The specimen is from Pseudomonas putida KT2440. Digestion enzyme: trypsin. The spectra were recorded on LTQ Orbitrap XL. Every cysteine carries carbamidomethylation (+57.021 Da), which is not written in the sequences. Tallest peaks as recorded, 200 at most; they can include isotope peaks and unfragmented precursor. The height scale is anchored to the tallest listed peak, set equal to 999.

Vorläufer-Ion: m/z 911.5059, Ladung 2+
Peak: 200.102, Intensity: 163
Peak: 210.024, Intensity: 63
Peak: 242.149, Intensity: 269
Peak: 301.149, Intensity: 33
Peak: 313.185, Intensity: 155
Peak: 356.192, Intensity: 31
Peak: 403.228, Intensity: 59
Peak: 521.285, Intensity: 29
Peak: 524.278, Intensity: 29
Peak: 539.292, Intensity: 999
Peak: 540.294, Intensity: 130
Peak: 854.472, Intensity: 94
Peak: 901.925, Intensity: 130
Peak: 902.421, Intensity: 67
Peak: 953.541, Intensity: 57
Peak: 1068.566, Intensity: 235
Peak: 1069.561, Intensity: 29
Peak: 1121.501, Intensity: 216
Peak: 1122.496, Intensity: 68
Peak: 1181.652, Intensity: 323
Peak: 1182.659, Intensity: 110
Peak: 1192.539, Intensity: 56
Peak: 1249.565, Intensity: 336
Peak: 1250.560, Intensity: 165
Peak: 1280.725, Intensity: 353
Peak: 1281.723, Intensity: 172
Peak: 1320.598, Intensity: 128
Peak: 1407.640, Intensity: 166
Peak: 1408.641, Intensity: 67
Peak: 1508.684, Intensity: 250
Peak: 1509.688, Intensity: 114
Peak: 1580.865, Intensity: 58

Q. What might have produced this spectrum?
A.
  LQNSVVIDVTTIPHTGK 99%

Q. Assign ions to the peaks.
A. 539.292 y5 | 1280.725 y12 | 1181.652 y11 | 242.149 b2 | 1068.566 y10 | 1281.723 y12 isotope | 540.294 y5 isotope | 1182.659 y11 isotope | 854.472 y8 | 1580.865 y15 | 953.541 y9 | 301.149 NSV internal | 356.192 b3 | 524.278 b5-H2O | 521.285 y5-H2O | 1069.561 y10 isotope

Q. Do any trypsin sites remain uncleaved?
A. None were missed.

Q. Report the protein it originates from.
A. Transcription elongation factor GreA (greA, Q88DU7), residues 71 to 87.

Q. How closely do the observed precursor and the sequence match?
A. Calc. m/z 911.5071, error -1.3 ppm.